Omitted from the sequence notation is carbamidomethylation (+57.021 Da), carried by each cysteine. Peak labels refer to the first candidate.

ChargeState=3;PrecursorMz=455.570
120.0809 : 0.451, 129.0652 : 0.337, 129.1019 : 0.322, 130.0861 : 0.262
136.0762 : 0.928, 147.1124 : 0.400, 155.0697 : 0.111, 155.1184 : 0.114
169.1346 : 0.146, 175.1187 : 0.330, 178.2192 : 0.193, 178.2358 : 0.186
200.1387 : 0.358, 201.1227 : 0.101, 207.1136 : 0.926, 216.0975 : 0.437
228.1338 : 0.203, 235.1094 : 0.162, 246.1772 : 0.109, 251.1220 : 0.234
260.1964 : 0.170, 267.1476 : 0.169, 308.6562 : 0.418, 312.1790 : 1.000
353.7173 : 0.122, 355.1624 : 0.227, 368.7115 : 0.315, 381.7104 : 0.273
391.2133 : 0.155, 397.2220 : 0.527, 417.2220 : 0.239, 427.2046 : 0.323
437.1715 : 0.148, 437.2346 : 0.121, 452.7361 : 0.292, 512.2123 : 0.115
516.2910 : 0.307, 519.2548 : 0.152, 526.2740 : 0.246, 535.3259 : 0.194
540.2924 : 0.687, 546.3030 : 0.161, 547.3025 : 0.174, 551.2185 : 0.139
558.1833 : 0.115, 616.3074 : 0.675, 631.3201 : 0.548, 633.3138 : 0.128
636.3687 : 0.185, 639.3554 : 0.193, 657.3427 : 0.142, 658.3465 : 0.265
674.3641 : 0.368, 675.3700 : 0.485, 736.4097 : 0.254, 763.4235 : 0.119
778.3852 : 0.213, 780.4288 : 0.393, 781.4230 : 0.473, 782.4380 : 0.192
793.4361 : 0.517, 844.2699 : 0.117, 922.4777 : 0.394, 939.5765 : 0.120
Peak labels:
m/z 175.1187: y1
m/z 216.0975: b2
m/z 312.1790: y2
m/z 368.7115: y6++
m/z 397.2220: y7++
m/z 427.2046: y3
m/z 452.7361: y8-H2O++
m/z 540.2924: y4
m/z 639.3554: y5
m/z 736.4097: y6
m/z 793.4361: y7
m/z 922.4777: y8
Peptide candidates: {"TNNLEGPVLDHR": "secure, 99%"}
Elemental formula: C57H93N19O20
Calculated monoisotopic mass: 1363.6844 Da
Bonds covered: 9 of 11
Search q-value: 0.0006
Precursor neutral mass: 1363.688 Da
Specificity: one end was not made by the enzyme
Order not shown by the fragments: T1-N2, N3-L4

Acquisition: enzyme=trypsin. Run on Orbitrap Fusion Lumos, fragmented with HCD.